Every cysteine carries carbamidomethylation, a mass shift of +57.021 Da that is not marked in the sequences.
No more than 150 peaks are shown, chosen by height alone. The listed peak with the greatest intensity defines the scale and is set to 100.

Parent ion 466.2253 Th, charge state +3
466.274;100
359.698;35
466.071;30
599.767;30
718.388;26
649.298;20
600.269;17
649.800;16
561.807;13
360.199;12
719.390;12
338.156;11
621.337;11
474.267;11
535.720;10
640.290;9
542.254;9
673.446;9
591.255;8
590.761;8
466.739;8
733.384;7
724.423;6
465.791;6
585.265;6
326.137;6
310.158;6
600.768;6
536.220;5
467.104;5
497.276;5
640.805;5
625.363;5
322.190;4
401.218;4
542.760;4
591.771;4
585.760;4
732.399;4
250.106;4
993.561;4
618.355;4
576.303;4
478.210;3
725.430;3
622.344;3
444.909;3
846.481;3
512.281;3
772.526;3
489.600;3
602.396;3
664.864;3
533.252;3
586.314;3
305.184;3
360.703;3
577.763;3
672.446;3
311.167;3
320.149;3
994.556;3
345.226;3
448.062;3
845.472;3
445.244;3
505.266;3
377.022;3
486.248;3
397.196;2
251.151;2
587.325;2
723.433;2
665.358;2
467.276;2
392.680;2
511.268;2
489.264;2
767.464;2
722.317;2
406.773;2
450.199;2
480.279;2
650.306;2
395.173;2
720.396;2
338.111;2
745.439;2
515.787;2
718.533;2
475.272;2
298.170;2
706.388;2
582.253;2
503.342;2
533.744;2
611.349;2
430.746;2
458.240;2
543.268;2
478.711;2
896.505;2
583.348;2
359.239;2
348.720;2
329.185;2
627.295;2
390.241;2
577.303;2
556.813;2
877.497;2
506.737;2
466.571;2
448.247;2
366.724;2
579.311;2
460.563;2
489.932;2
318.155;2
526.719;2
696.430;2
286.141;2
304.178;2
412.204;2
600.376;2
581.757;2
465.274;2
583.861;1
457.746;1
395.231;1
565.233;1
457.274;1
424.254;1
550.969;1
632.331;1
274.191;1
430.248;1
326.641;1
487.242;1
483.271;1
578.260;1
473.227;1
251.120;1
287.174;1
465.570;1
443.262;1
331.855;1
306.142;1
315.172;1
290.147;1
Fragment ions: 286.141 internal-VDA | 287.174 y3-H2O | 305.184 y3 | 329.185 y7-H2O++ | 450.199 y9++ | 460.563 prec-NH3+++ | 480.279 b5-H2O | 505.266 y5 | 506.737 y10++ | 533.252 y11-H2O++ | 533.744 y11-NH3++ | 542.254 y11++ | 542.760 y11++ iso1 | 576.303 y6 | 577.303 y6 iso1 | 590.761 y12-H2O++ | 591.255 y12-NH3++ | 599.767 y12++ | 600.269 y12++ iso1 | 600.768 y12++ iso2 | 640.290 y13-H2O++ | 649.298 y13++ | 649.800 y13++ iso1 | 650.306 y13++ iso2 | 722.317 b7
Potential peptides: {"VVDALDAVAAETGK with a calcium ion in place of two protons (+37.947 Da) (unlocalised)": "90%"}
Source protein: Aldo/keto reductase (BHS09_35360, A0AAE6KWJ7); Species: Myxococcus xanthus; Observed mass: 1395.654 Da

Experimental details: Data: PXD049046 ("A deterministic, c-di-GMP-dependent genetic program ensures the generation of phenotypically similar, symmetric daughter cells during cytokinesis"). The sample was prepared from Myxococcus xanthus. The protease used was trypsin. The fragmentation method was HCD, and the measurements were made on Orbitrap Exploris 480.